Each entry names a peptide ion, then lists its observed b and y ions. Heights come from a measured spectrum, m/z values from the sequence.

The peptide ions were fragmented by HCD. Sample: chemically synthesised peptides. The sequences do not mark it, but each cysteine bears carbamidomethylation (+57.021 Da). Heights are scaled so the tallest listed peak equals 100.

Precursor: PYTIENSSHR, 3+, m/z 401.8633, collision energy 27
156.59 6 <y2²⁺>
175.12 39 <y1>
200.11 7 <y3²⁺>
243.62 20 <y4²⁺>
261.12 37 <b2>
300.65 9 <y5²⁺>
312.18 33 <y2>
362.17 40 <b3>
365.17 11 <y6²⁺>
399.21 74 <y3>
421.71 24 <y7²⁺>
472.23 48 <y8²⁺>
475.26 17 <b4>
486.24 64 <y4>
553.76 54 <y9²⁺>
600.28 68 <y5>
604.30 20 <b5>
718.34 13 <b6>
729.33 100 <y6>
842.41 28 <y7>
943.46 8 <y8>

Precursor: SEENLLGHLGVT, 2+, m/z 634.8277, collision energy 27
110.07 23 <imm. H>
120.07 29 <y1>
217.08 89 <b2>
219.13 13 <y2>
346.12 15 <b3>
389.24 12 <y4>
460.17 30 <b4>
526.30 14 <y5>
573.25 44 <b5>
583.32 91 <y6>
696.40 100 <y7>
809.49 24 <y8>
880.42 15 <b8>
923.53 61 <y9>
993.50 15 <b9>
1050.52 39 <b10>
1052.57 32 <y10>
1149.59 15 <b11>

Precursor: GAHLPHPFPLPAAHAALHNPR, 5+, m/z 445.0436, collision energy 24
129.07 3 <b2>
175.12 5 <y1>
193.61 1 <y3²⁺>
262.14 6 <y4²⁺>
266.12 16 <b3>
272.17 27 <y2>
305.84 17 <y8³⁺>
307.16 18 <b6²⁺>
318.68 2 <y5²⁺>
329.51 7 <y9³⁺>
354.20 2 <y6²⁺>
355.69 6 <b7²⁺>
379.21 21 <b4>
385.54 39 <y11³⁺>
386.21 35 <y3>
388.88 1 <b11³⁺>
389.72 17 <y7²⁺>
429.22 53 <b8²⁺>
436.24 10 <b13³⁺>
455.59 61 <y13³⁺>
458.25 25 <y8²⁺>
476.26 3 <b5>
477.75 9 <b9²⁺>
481.93 6 <b14³⁺>
493.77 18 <y9²⁺>
504.61 10 <y14³⁺>
505.61 6 <b15³⁺>
523.27 6 <y4>
529.28 32 <b16³⁺>
529.29 32 <y10²⁺>
534.29 34 <b10²⁺>
536.96 6 <y15³⁺>
566.98 12 <b17³⁺>
577.81 100 <y11²⁺>
582.82 2 <b11²⁺>
612.67 3 <b18³⁺>
613.32 39 <b6>
618.34 14 <b12²⁺>
634.35 5 <y12²⁺>
636.36 6 <y5>
653.86 6 <b13²⁺>
682.88 19 <y13²⁺>
707.39 5 <y6>
778.43 3 <y7>
857.44 2 <b8>
1067.58 2 <b10>

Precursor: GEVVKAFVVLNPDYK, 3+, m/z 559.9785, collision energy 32
147.11 8 <y1>
187.07 20 <b2>
261.63 4 <y4²⁺>
286.14 18 <b3>
310.18 56 <y2>
366.21 2 <b7²⁺>
375.20 4 <y6²⁺>
385.21 10 <b4>
415.74 3 <b8²⁺>
425.20 8 <y3>
474.26 3 <y8²⁺>
513.30 5 <b5>
522.26 100 <y4>
584.34 15 <b6>
636.30 68 <y5>
647.36 7 <y11²⁺>
696.90 1 <y12²⁺>
731.41 46 <b7>
746.43 2 <y13²⁺>
749.38 76 <y6>
830.48 73 <b8>
848.45 38 <y7>
929.55 36 <b9>
947.52 9 <y8>
1042.63 3 <b10>
1094.59 8 <y9>
1165.63 8 <y10>

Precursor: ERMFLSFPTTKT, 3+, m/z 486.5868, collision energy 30
120.07 45 <y1>
248.16 20 <y2>
274.16 83 <y5²⁺>
286.15 5 <b2>
347.69 6 <y6²⁺>
349.21 14 <y3>
382.69 6 <b6²⁺>
417.19 7 <b3>
450.26 24 <y4>
547.31 100 <y5>
564.26 30 <b4>
677.34 22 <b5>
694.38 8 <y6>
764.38 64 <b6>
911.44 19 <b7>

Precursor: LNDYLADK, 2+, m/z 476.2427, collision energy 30
147.11 33 <y1>
228.13 32 <b2>
262.14 31 <y2>
333.18 44 <y3>
343.16 12 <b3>
446.26 45 <y4>
506.22 6 <b4>
609.32 33 <y5>
724.35 88 <y6>
838.39 100 <y7>